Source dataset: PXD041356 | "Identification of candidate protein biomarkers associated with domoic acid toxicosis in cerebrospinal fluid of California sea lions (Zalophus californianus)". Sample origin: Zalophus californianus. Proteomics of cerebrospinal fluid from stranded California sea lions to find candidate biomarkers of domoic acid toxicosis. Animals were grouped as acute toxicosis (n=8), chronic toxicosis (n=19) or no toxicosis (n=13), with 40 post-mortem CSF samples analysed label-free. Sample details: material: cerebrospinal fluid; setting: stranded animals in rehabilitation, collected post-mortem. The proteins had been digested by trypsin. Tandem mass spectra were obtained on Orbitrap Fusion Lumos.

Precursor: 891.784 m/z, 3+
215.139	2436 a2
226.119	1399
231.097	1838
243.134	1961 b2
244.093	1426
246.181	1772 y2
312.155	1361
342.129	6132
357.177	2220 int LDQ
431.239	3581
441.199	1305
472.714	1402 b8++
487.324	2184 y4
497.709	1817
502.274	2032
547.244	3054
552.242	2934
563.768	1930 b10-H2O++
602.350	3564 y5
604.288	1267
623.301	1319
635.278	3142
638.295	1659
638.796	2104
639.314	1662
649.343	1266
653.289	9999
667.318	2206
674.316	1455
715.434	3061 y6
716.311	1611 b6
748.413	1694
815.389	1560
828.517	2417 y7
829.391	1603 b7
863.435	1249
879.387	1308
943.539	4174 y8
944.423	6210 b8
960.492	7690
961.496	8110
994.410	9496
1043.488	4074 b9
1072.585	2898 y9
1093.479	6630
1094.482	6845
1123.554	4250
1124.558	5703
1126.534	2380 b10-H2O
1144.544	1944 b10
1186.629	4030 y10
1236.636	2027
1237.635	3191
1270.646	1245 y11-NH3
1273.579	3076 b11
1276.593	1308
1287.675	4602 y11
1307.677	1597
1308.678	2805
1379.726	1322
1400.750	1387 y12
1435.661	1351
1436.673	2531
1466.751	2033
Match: LEDKDDLDVTELTNEDLLDQLVK 0.99
PTMs: none; Formula: C114H189N27O46; Monoisotopic mass: 2672.3280 Da; Bonds covered: 16 of 22; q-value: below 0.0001; Source protein: Thymopoietin isoform X1 (TMPO, A0A6J2D284)
Probably co-isolated: HGEEVTPEDVLSAAIYPDVFAHFK, charge 3, m/z 891.11; its peaks: y3 at 431.239, y4 at 502.274, b5 at 552.242, y5 at 649.343, b6 at 653.289, y6 at 748.413, y7 at 863.435, b8 at 879.387, y8 at 960.492, b9 at 994.410, b10 at 1093.479, y9 at 1123.554, y10 at 1236.636, y11 at 1307.677, b14 at 1435.661